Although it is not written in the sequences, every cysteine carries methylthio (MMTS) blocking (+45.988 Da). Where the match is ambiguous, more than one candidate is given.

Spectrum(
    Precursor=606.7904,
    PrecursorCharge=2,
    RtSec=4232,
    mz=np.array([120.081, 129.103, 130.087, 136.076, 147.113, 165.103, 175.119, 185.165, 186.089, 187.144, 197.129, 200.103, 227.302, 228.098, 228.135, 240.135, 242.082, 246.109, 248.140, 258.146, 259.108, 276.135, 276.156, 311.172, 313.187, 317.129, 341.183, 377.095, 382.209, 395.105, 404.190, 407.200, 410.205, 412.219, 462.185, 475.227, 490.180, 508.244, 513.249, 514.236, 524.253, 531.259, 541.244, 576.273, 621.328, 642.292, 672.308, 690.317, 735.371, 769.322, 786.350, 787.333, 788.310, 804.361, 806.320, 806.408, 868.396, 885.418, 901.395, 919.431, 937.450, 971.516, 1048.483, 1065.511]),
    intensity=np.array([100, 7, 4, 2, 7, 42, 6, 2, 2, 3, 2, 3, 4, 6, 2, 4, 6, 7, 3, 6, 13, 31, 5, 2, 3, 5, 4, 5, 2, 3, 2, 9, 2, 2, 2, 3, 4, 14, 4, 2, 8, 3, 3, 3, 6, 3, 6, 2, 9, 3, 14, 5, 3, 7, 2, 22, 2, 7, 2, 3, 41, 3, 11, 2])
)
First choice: FQMANLTMEK, probability 0.99
Modifications: none
Calculated monoisotopic mass: 1211.5679 Da
Error: -1.3 ppm
Precursor neutral mass: 1211.566 Da
Residues the ladder does not order: none
Fragment assignments: imm(F) = 120.08; y1-H2O+ = 129.10; y1-NH3+ = 130.09; y1+ = 147.11; internal-AN = 186.09; internal-NL = 228.14; a2+ = 248.14; y2-H2O+ = 258.15; b2-NH3+ = 259.11; b2+ = 276.14; y2+ = 276.16; internal-MAN = 317.13; y3+ = 407.20; y4+ = 508.24; y9-H2O++ = 524.25; y5+ = 621.33; y6+ = 735.37; y7+ = 806.41; y8+ = 937.45; y9-NH3+ = 1048.48; y9+ = 1065.51

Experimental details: The biological source of the sample is Arabidopsis thaliana. Protease for the digest: trypsin. Fragment spectra were generated by HCD and measured on Orbitrap Exploris 480.